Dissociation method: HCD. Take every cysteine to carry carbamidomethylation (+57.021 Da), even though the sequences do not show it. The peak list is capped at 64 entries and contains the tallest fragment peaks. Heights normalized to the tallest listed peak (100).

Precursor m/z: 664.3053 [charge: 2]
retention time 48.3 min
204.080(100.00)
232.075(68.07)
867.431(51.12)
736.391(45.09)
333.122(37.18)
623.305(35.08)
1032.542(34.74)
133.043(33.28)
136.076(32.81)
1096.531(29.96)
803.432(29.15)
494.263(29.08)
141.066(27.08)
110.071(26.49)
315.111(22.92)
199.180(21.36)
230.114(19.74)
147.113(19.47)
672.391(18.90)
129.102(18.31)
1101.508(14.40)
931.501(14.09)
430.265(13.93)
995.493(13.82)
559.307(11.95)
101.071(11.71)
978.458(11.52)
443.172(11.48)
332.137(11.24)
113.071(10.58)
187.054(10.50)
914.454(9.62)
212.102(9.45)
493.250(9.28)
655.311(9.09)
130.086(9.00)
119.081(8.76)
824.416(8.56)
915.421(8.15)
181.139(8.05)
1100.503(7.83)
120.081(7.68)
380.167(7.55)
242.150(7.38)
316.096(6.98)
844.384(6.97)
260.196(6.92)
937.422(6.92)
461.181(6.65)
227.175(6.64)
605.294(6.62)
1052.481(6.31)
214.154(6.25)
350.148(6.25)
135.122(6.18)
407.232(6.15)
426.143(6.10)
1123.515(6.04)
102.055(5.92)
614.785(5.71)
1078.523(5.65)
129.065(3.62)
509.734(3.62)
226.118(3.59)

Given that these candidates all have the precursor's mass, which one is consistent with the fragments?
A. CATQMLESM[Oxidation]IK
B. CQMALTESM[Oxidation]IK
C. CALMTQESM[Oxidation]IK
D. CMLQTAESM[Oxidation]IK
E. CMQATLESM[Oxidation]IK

A fits best. The counts of b and y ions that match are 12 for A, 5 for B, 7 for C, 5 for D and 6 for E.

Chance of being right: 99%
Annotation: 101.071 is imm. Q | 102.055 is imm. E | 129.102 is y1-H2O | 130.086 is y1-NH3 | 133.043 is a1 | 147.113 is y1 | 204.080 is a2 | 212.102 is internal TQ-H2O | 230.114 is internal TQ | 232.075 is b2 | 260.196 is y2 | 315.111 is b3-H2O | 333.122 is b3 | 407.232 is y3 | 430.265 is y4-CH4SO | 443.172 is b4-H2O | 461.181 is b4 | 494.263 is y4 | 559.307 is y5-CH4SO | 605.294 is y5-H2O | 623.305 is y5 | 672.391 is y6-CH4SO | 736.391 is y6 | 803.432 is y7-CH4SO | 867.431 is y7 | 978.458 is y8-NH3 | 995.493 is y8 | 1032.542 is y9-CH4SO | 1078.523 is y9-H2O | 1096.531 is y9